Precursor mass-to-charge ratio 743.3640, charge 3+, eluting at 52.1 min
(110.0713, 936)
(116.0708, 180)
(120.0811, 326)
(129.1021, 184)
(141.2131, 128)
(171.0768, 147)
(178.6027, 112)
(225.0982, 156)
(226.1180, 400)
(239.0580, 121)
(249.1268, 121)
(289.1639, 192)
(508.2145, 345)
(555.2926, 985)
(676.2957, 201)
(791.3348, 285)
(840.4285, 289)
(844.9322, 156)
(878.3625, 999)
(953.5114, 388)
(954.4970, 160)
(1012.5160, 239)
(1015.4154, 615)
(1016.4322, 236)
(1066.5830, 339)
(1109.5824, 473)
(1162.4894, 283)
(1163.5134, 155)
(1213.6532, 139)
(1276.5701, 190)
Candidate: STQSHSVLILFHSDNSGENR
How sure: 90%
Mods: none
Chemical formula: C93H146N30O34
Intensity explained: 60%
Bond coverage: 8 of 19
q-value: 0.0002
Protein: Mannan-binding lectin serine protease 1 (MASP1, P48740)
Residues: 269-288
Taxon: Homo sapiens
Observed mass: 2227.070 Da
Ions assigned:
immonium H	110.07
immonium F	120.08
b2-H2O	171.08
internal SH	225.10
y2	289.16
y9++	508.21
y6	676.30
y7	791.33
b8	840.43
y8	878.36
b9	953.51
y9	1015.42
b10	1066.58
y10	1162.49
b11	1213.65

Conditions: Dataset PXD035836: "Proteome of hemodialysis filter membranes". Derived from Homo sapiens. The sample: material: hemodialysis membrane eluate; clinical group: end stage renal disease; treatment: hemodialysis; extract: chaotropic buffer elution; time: day 5; method: Orbitrap Exploris 480 with FAIMS. Enzymatic digestion was performed using trypsin. Fragmentation mode: HCD.